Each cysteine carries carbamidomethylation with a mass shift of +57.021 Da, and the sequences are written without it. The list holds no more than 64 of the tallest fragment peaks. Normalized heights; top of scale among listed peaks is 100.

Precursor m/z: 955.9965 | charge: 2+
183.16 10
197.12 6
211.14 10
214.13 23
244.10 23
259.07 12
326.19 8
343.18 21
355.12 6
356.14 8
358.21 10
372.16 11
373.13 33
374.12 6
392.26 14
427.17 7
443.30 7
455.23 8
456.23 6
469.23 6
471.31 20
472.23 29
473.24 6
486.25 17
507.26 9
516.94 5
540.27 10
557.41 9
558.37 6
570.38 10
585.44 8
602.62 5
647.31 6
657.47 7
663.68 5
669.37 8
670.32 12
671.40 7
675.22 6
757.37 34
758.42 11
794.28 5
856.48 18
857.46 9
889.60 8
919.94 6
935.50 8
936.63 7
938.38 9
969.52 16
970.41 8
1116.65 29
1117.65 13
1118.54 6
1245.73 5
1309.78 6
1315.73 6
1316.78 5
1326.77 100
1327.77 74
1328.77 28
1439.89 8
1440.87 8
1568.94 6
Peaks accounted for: {"y12": 1326.77, "y12 M+1": 1327.77, "y7": 757.37, "b4": 472.23, "y10": 1116.65, "b2": 214.13, "b3": 343.18, "y8": 856.48, "y9": 969.52, "y4": 392.26, "y10 M+1": 1117.65, "y6": 670.32, "y7 M+1": 758.42, "y5": 507.26, "y8 M+1": 857.46, "a5": 557.41, "y13": 1439.89, "b4-NH3": 455.23, "b3-NH3": 326.19, "b5": 585.44, "y9 M+1": 970.41, "y13 M+1": 1440.87, "b2-NH3": 197.12, "b4 M+1": 473.24, "y12-NH3": 1309.78, "y14": 1568.94}
Proposed peptide: VNEELPIFLVSYDTGSK (prob. 99%)
Molecular formula: C87H135N19O29
Calculated monoisotopic mass: 1909.9673 Da
Protein: Mitochondrial DNA polymerase I protein B, putative (Tb11.02.2300, Q385U8)
Position in protein: 96-112
Precursor neutral mass: 1909.978 Da
Order not fixed by the main ion series: V1-N2, P6-I7, T14-K17

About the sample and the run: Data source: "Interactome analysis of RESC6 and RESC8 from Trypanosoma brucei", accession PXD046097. Species: Trypanosoma brucei. Sample conditions: strain: procyclic form 29-13; material: mitochondrial extract; extract: streptavidin pulldown of biotinylated proteins; genotype: RESC6-TurboID, RESC14 RNAi. The digestion used trypsin. Peptides were fragmented with HCD and the spectra were recorded on Orbitrap Fusion Lumos. Expect fragment mass errors of up to 0.5 m/z.